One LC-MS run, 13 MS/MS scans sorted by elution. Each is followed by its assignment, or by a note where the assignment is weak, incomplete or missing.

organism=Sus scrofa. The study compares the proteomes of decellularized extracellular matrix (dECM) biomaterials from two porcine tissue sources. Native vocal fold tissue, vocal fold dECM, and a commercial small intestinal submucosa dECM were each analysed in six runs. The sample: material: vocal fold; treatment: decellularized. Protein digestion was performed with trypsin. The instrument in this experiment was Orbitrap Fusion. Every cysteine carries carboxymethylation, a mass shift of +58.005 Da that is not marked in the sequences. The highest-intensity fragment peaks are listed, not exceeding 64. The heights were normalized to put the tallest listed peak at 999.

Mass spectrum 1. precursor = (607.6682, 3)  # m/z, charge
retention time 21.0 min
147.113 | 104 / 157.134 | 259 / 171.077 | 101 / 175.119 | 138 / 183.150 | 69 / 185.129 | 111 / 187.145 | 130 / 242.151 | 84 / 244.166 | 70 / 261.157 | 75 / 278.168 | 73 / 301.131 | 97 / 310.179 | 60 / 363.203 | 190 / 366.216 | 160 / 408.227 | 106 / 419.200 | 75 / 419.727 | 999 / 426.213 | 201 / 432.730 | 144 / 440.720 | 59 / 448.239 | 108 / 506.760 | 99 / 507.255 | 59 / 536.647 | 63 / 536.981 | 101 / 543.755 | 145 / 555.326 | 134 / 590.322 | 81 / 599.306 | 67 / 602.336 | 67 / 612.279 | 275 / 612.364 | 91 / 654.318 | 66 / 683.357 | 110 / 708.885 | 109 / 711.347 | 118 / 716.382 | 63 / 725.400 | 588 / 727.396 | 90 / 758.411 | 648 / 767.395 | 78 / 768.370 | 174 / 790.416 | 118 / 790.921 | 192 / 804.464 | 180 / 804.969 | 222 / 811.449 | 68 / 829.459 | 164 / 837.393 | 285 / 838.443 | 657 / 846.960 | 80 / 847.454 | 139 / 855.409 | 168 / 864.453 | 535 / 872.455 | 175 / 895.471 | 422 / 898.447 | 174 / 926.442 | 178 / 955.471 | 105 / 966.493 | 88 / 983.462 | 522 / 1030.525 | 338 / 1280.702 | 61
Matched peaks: y1 147.113 | y2 310.179 | y5 654.318 | y6 767.395 | y7 864.453 | y7²⁺ 432.730 | y12²⁺ 708.885 | y13²⁺ 790.416 | y14²⁺ 846.960 | b6 716.382 | b7 829.459 | y4-H2O 507.255 | y14-NH3²⁺ 838.443 | b7-H2O 811.449 | y13²⁺+i 790.921
Peptide candidates:
#1 KIYHSSIKPLEQSYK, probability 99%
Modified residues: none
Neutral mass: 1819.983 Da

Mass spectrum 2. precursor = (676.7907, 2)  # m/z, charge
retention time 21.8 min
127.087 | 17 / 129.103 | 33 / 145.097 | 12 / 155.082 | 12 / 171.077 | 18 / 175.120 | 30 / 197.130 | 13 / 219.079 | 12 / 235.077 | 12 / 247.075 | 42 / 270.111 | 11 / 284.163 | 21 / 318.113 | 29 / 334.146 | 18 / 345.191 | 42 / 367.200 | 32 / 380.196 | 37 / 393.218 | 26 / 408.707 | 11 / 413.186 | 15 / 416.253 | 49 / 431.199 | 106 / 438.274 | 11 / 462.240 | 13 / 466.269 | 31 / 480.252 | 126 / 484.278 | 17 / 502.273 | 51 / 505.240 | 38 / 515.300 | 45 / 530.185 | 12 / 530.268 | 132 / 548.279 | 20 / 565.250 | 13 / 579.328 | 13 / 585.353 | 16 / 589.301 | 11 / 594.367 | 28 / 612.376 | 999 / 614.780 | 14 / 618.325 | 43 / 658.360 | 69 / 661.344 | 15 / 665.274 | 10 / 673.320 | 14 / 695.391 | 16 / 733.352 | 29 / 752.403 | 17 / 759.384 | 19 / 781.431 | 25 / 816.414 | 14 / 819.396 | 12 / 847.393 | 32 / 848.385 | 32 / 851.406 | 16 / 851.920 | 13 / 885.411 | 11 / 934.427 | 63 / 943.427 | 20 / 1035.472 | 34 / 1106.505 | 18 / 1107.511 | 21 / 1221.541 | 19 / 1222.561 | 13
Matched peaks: y1 175.120 | y4 505.240 | y5 618.325 | y6 733.352 | y7 847.393 | y8 934.427 | y9 1035.472 | y10 1106.505 | y11 1221.541 | b2 247.075 | b3 318.113 | a2 219.079 | y10+i 1107.511
Peptide candidates:
#1 MDATSNDITNDR, probability 90%
Modified residues: none
Neutral mass: 1351.567 Da

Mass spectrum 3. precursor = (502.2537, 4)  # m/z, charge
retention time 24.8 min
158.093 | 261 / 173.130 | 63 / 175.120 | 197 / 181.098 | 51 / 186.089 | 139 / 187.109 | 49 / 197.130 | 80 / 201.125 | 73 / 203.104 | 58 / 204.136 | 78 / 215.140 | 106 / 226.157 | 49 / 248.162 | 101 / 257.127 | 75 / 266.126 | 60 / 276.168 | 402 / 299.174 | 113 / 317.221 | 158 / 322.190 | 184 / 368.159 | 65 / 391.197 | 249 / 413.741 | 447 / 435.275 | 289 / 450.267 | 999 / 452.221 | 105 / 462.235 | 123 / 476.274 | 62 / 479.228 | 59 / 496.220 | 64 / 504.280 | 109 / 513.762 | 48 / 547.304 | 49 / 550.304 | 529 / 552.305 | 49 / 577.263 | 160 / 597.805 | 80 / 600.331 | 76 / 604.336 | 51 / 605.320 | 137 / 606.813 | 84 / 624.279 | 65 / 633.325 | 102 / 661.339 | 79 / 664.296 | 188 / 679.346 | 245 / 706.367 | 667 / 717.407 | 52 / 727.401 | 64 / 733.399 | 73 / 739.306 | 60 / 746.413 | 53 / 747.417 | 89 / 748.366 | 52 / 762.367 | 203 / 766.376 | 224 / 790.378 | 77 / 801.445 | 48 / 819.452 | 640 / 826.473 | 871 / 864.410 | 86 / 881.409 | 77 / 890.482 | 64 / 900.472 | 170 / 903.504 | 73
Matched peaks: y1 175.120 | y2 276.168 | y3 391.197 | y4 462.235 | y5 577.263 | y6 664.296 | y8 864.410 | b8 819.452 | y1-NH3 158.093 | b5-H2O 479.228 | b10-NH3²⁺ 513.762 | b12-NH3²⁺ 606.813 | internal PKPHS 547.304
Peptide candidates:
#1 QDGPVPKPHSVSLSDADTR, probability 90%
Modified residues: none
Neutral mass: 2004.986 Da

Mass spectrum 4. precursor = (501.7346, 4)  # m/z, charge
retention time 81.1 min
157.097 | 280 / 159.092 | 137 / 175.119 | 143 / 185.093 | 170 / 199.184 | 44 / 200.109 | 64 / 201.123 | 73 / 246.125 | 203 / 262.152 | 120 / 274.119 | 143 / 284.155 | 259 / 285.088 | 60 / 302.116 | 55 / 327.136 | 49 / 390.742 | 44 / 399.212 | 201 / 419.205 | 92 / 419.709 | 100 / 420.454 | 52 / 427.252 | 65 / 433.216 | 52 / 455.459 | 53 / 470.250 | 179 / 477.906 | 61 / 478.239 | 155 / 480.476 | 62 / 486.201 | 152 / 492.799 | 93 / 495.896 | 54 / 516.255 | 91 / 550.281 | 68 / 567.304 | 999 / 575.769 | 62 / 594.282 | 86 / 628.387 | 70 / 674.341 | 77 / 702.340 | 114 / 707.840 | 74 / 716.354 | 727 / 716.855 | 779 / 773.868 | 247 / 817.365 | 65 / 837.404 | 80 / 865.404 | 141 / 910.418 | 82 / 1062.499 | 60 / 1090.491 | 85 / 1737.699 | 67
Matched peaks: y1 175.119 | y2 262.152 | y3 399.212 | y3²⁺ 200.109 | y4 470.250 | y5 567.304 | y5²⁺ 284.155 | y11²⁺ 716.354 | y11³⁺ 477.906 | y12²⁺ 773.868 | y14²⁺ 910.418 | b2 185.093 | b7 817.365 | y5-NH3 550.281 | y11-NH3²⁺ 707.840 | a2 157.097 | internal SW-CO 246.125 | internal SW 274.119 | internal WD 302.116 | internal FRD 419.205 | internal PSWD 486.201 | internal DPFR 516.255 | internal PFRDW 702.340 | internal PFRDWY 865.404 | immonium W 159.092 | y11²⁺+i 716.855
Peptide candidates:
#1 SPSWDPFRDWYPAHSR, probability 99%
Modified residues: none
Neutral mass: 2002.909 Da

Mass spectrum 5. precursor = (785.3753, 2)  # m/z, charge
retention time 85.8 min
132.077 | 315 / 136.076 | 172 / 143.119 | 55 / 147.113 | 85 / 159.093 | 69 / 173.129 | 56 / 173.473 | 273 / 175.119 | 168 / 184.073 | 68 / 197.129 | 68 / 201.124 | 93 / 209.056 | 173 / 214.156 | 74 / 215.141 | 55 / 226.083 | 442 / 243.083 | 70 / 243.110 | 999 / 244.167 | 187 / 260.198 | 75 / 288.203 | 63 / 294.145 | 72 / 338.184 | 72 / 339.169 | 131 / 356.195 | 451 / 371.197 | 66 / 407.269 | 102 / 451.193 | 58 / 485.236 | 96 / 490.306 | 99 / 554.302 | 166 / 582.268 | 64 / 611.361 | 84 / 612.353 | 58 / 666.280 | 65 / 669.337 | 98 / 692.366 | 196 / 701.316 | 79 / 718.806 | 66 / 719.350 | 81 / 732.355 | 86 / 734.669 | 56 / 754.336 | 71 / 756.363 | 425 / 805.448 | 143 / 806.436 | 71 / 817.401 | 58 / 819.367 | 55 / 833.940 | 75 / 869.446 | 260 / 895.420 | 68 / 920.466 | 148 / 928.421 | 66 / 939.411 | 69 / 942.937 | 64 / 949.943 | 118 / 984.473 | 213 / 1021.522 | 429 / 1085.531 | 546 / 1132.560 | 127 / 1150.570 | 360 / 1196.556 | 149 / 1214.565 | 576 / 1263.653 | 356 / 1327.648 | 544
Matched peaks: y1 147.113 | y2 260.198 | y3 407.269 | y4 554.302 | y5 669.337 | y6 756.363 | y7 869.446 | y8 984.473 | y9 1085.531 | y10 1214.565 | y11 1327.648 | b2 243.110 | b3 356.195 | b4 485.236 | b6 701.316 | y4-CH4SO 490.306 | y6-CH4SO 692.366 | y7-CH4SO 805.448 | y9-CH4SO 1021.522 | y10-CH4SO 1150.570 | y10-H2O 1196.556 | y11-CH4SO 1263.653 | y12-H2O²⁺ 719.350 | b2-NH3 226.083 | b3-H2O 338.184 | b3-NH3 339.169 | internal IS-CO 173.129 | internal IS 201.124 | internal QLE 371.197
Peptide candidates:
#1 NQLETDISDM(ox)FLK, probability 99%
Modified residues: oxidation on M10
Neutral mass: 1568.736 Da

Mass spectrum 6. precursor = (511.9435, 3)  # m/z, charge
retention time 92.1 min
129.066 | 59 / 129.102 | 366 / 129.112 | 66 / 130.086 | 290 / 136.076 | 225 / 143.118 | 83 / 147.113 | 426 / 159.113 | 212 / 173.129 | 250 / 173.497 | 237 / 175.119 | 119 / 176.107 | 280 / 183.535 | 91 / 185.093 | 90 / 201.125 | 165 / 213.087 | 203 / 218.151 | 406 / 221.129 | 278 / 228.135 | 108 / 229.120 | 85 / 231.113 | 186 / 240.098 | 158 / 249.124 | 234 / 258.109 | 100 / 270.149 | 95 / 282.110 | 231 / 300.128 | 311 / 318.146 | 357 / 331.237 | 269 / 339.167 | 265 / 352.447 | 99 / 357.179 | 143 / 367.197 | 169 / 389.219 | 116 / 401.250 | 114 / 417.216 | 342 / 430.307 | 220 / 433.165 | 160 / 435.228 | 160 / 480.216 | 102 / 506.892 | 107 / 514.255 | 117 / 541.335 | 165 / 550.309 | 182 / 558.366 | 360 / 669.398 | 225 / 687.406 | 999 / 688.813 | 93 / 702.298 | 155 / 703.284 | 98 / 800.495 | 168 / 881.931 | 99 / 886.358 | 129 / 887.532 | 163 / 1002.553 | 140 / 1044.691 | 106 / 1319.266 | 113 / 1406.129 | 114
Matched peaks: y1 147.113 | y2 218.151 | y3 331.237 | y4 430.307 | y5 558.366 | y6 687.406 | y7 800.495 | y8 887.532 | y9 1002.553 | y10²⁺ 550.309 | b2 249.124 | b4 435.228 | y1-H2O 129.102 | y1-NH3 130.086 | y2-NH3 201.125 | y5-NH3 541.335 | y6-H2O 669.398 | b2-H2O 231.113 | b3-H2O 318.146 | b4-H2O 417.216 | a2 221.129 | internal PD-CO 185.093 | internal PD 213.087 | internal QV 228.135 | internal EQ-H2O 240.098 | internal EQ 258.109 | internal EQV-H2O 339.167 | internal EQV 357.179
Peptide candidates:
#1 FTSVPDSLEQVLAK, probability 99%
Modified residues: none
Neutral mass: 1532.809 Da

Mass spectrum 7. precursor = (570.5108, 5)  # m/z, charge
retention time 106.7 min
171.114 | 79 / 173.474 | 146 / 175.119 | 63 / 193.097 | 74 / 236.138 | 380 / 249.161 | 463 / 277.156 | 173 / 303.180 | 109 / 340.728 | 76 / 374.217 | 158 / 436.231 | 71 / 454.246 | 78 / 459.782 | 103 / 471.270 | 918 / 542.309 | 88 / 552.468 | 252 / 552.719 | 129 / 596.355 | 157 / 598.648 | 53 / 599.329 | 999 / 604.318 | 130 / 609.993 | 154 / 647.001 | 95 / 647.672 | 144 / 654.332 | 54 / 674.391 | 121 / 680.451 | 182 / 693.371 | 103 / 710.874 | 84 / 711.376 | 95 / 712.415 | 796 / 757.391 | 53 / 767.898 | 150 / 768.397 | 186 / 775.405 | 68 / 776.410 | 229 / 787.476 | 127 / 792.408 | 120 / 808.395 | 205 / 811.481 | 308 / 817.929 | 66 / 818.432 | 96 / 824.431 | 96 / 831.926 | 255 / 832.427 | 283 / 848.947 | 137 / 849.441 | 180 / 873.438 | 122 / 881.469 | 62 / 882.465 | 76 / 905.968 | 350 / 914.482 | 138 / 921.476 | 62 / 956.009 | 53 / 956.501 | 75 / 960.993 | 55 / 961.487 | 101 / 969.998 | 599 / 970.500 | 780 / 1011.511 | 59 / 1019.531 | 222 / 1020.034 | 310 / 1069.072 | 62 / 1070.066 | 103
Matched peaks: y1 175.119 | y3 303.180 | y4 374.217 | y5 471.270 | y5²⁺ 236.138 | y6 542.309 | y7 599.329 | y8 712.415 | y9 811.481 | b2 277.156 | b15²⁺ 792.408 | b16²⁺ 848.947 | b17²⁺ 905.968 | b17³⁺ 604.318 | b18²⁺ 969.998 | b18³⁺ 647.001 | b19²⁺ 1019.531 | b20²⁺ 1069.072 | y5-NH3 454.246 | b18-H2O²⁺ 960.993 | b18-NH3²⁺ 961.487 | a2 249.161 | internal GI 171.114 | internal HAIN 436.231 | b16²⁺+i 849.441 | b18²⁺+i 970.500 | b19²⁺+i 1020.034
Peptide candidates:
#1 YLNSFSHVGTGIVHAINQVVLGAPAGAR, probability 90%
Modified residues: none
Neutral mass: 2847.518 Da

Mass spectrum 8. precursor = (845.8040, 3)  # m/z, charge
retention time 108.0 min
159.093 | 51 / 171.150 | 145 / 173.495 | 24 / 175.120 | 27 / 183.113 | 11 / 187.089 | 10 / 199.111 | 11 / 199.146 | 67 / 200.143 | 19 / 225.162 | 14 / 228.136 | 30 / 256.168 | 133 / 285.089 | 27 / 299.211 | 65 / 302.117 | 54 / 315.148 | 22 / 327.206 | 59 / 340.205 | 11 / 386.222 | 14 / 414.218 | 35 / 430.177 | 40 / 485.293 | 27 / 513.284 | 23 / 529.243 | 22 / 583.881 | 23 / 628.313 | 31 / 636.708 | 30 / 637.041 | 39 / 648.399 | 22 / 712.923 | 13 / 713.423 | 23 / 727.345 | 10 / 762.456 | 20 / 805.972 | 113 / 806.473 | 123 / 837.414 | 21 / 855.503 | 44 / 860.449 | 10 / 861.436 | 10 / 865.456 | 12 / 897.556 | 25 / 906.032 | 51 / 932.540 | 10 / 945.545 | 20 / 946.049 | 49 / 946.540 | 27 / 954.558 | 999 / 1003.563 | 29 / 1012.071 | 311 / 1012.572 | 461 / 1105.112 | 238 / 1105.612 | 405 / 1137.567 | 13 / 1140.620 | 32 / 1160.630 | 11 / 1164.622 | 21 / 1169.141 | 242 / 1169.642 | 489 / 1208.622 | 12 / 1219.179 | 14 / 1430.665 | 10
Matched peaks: y1 175.120 | y8 897.556 | y10²⁺ 583.881 | y11²⁺ 648.399 | y12²⁺ 712.923 | y13²⁺ 762.456 | y14²⁺ 805.972 | y15²⁺ 855.503 | y16²⁺ 906.032 | y17²⁺ 954.558 | y18²⁺ 1012.071 | y19²⁺ 1105.112 | y21²⁺ 1169.141 | b2 199.146 | b3 256.168 | b4 327.206 | b5 513.284 | b6 628.313 | y17-H2O²⁺ 945.545 | y17-NH3²⁺ 946.049 | y18-NH3²⁺ 1003.563 | y21-NH3²⁺ 1160.630 | a2 171.150 | a4 299.211 | a5 485.293 | internal PT 199.111 | internal VGA 228.136 | internal WD 302.117 | internal GAW 315.148 | internal VGAW 414.218 | internal GAWD 430.177 | immonium W 159.093 | y12²⁺+i 713.423 | y14²⁺+i 806.473 | y18²⁺+i 1012.572 | y19²⁺+i 1105.612 | y21²⁺+i 1169.642
Peptide candidates:
#1 VVGAWDPTVSVEEIRPQITALVR, probability 99%
Modified residues: none
Neutral mass: 2534.390 Da

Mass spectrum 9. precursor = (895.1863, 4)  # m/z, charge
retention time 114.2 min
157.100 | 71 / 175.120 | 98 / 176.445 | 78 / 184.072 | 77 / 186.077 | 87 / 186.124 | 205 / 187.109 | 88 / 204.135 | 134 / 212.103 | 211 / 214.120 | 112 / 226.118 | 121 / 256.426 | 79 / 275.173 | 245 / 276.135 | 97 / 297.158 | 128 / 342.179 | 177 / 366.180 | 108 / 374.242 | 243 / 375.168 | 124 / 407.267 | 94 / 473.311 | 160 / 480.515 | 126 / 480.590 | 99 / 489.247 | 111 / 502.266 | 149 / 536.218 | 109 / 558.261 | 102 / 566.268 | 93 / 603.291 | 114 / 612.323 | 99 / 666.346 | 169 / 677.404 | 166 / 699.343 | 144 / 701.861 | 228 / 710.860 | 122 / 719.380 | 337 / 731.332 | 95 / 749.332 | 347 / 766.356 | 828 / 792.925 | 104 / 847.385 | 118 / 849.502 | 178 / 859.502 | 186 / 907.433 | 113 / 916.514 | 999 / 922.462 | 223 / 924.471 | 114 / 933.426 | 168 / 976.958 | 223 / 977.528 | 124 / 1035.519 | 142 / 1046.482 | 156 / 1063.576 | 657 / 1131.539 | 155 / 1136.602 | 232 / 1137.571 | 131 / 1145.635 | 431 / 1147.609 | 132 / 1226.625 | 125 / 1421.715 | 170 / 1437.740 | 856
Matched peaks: y2 204.135 | y3 275.173 | y4 374.242 | y5 473.311 | y9 859.502 | y10 916.514 | y11 1063.576 | y14 1437.740 | y14²⁺ 719.380 | b2 214.120 | b3 342.179 | b4 489.247 | b5 603.291 | b6 766.356 | y2-NH3 187.109 | y14-NH3²⁺ 710.860 | b6-NH3 749.332 | b10-H2O 1131.539 | a2 186.124 | internal PN 212.103 | internal PQ 226.118 | internal QF 276.135 | internal PQA 297.158 | internal NYP 375.168
Peptide candidates:
#1 NVQFNYPQASVTDVTQNSFPNYFGGSEIVVAGK, probability 90%
Modified residues: none
Neutral mass: 3576.716 Da

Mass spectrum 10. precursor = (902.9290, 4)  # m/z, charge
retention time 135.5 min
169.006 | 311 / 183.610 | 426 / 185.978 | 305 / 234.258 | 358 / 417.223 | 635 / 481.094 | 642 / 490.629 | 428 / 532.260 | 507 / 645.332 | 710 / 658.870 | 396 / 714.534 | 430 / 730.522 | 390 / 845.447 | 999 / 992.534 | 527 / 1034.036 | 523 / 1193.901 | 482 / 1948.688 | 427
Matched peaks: y3 417.223 | y4 532.260 | y5 645.332 | y7 845.447 | y8 992.534 | y17²⁺ 1034.036
Peptide candidates:
#1 AAAEGSSNVFSMFDQTQIQEFKEAFTVIDQNR, probability 60%
Neutral mass: 3607.687 Da

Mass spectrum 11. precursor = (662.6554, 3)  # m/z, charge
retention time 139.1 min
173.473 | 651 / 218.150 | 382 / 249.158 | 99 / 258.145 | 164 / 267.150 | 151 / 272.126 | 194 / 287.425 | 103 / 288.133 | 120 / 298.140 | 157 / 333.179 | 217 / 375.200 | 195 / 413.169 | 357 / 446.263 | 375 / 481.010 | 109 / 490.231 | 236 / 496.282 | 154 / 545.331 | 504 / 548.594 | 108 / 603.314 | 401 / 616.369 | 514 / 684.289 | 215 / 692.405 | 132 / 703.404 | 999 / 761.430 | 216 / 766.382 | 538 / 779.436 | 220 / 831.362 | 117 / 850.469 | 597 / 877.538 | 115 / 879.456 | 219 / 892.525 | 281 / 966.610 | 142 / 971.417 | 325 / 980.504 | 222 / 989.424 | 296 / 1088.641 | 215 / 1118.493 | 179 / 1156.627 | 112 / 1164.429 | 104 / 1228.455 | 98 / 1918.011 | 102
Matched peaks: y2 218.150 | y3 333.179 | y4 446.263 | y5 545.331 | y6 616.369 | y7 703.404 | y8 850.469 | b3 272.126 | b7 684.289 | b8 831.362 | b10 989.424 | y9-NH3 980.504 | b10-H2O 971.417 | b11-H2O 1118.493 | internal SAV 258.145 | internal PAE 298.140 | internal DPAE 413.169
Peptide candidates:
#1 VGDPAEDFGTFFSAVIDAK, probability 99%
Modified residues: none
Neutral mass: 1984.944 Da

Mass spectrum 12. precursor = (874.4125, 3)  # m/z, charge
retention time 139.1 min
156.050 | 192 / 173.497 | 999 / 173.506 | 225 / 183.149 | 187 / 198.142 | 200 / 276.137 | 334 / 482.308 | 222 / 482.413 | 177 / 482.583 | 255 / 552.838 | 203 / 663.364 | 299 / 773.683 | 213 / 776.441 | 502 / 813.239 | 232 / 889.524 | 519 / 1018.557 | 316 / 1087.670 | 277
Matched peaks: y5 663.364 | y6 776.441 | y7 889.524 | y8 1018.557
Peptide candidates:
#1 SCFQPLFQFGDM(ox)QEIIQNFVR, probability 60%
Neutral mass: 2620.216 Da

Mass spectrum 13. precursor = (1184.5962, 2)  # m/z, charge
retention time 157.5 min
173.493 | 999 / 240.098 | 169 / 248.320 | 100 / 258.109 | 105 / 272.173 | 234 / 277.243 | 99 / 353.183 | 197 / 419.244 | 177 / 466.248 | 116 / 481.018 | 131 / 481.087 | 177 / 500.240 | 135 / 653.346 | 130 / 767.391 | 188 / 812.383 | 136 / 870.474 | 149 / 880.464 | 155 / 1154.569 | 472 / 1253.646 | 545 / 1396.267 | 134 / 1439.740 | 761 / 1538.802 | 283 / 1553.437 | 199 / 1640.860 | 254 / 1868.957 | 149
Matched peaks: y2 272.173 | y3 419.244 | y5 653.346 | y6 767.391 | y7 880.464 | y9 1154.569 | y10 1253.646 | y12 1439.740 | y13 1538.802 | y16 1868.957 | b2 258.109 | b4 500.240 | b2-H2O 240.098 | b3-H2O 353.183 | b7-H2O 812.383
Peptide candidates:
#1 EQLETQTVSVVCLLNSFFPR, probability 99%
Modified residues: only the fixed ones
Neutral mass: 2367.178 Da